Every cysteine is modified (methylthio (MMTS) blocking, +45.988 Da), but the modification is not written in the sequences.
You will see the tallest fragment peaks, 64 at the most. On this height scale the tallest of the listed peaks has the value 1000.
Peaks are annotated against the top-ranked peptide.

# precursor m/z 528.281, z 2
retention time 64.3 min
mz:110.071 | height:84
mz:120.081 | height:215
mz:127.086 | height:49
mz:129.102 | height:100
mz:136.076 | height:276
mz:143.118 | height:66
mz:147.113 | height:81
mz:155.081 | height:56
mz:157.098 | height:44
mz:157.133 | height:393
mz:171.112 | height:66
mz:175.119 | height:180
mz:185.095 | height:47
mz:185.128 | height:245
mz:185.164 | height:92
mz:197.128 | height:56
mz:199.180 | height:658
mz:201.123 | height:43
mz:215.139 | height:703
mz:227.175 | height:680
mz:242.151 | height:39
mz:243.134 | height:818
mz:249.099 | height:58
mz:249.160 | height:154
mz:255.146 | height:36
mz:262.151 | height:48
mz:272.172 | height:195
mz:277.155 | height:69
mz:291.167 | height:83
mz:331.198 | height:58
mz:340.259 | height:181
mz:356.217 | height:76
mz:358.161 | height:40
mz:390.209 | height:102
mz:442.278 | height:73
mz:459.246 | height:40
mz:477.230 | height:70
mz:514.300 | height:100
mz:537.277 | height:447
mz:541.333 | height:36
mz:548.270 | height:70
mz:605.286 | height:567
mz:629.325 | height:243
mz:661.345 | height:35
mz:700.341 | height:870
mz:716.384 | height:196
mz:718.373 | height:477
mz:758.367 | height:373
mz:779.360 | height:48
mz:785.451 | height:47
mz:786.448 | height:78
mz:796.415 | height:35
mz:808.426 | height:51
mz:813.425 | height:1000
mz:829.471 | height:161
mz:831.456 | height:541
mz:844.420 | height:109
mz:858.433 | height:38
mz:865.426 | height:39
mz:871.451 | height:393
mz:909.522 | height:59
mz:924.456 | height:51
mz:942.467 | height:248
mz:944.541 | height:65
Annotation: imm(F) (120.081), imm(Y) (136.076), y1 (175.119), a2 (215.139), b2 (243.134), y2 (262.151), b3 (356.217), y3 (390.209), y4 (537.277), y5 (700.341), y6 (813.425), y7-H2O (924.456), y7 (942.467)
Putative peptide: LEIYFQSR (confidence 0.99)
Mods: none | Elemental formula: C49H74N12O14 | Calculated mass: 1054.5447 Da | Explained intensity: 40% | Bonds covered: 7 of 7 | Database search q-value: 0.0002 | Protein match: E3 ubiquitin-protein ligase (Dtx3l, D3Z8X6) | Position in protein: 79-86 | Measured neutral mass: 1054.547 Da | Order not fixed by the main ion series: none
Likely also present: AIIEDLEPR (2+, m/z 528.29): b2 (185.128), y2 (272.172), y4 (514.300), y5 (629.325), y6 (758.367), y7 (871.451)

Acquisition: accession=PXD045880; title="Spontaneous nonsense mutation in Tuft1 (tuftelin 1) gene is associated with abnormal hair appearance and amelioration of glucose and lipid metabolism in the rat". The sample was taken from Rattus norvegicus. The protease here was trypsin. The mass spectrometer used was Orbitrap Exploris 480, with HCD as the fragmentation method.